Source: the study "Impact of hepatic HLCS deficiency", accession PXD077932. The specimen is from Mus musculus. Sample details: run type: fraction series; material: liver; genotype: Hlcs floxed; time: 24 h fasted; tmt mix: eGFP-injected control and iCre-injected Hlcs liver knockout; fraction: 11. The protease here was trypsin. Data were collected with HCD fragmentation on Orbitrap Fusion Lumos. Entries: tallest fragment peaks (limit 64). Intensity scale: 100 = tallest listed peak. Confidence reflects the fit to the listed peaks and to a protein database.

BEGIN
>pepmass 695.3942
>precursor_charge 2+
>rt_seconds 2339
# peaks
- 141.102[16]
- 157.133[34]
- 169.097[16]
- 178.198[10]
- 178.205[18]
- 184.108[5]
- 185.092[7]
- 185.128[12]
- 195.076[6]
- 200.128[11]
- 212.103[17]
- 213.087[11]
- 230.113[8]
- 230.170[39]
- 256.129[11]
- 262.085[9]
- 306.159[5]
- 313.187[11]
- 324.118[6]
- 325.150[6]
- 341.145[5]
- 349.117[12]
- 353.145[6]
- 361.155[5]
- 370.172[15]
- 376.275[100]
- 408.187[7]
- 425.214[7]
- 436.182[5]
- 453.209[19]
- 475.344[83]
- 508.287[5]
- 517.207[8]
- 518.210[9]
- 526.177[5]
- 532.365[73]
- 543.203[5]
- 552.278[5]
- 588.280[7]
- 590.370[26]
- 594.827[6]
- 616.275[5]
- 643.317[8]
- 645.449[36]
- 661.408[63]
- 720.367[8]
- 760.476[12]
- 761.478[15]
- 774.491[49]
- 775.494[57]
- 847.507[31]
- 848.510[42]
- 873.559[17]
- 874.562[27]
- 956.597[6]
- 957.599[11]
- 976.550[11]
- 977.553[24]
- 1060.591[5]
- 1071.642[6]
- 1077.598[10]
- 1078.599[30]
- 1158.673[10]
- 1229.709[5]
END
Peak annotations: 157.133 a2, 185.128 b2, 230.170 cleaved tag, 313.187 b3, 376.275 y1, 475.344 y2, 532.365 y3, 645.449 y4, 760.476 y5, 847.507 y6, 976.550 y7, 1077.598 y8
Peptide call: AIQTESDLGVK(+229.16)
P(correct): 0.99
Other contenders: none
Calculated mass: 1388.7714 Da | Error: +1.8 ppm | Explained intensity: 39% | Cleavages seen: 9 of 10 | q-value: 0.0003 | Protein's organism: Mus musculus | Precursor neutral mass: 1388.774 Da | Residues the ladder does not order: A1-I2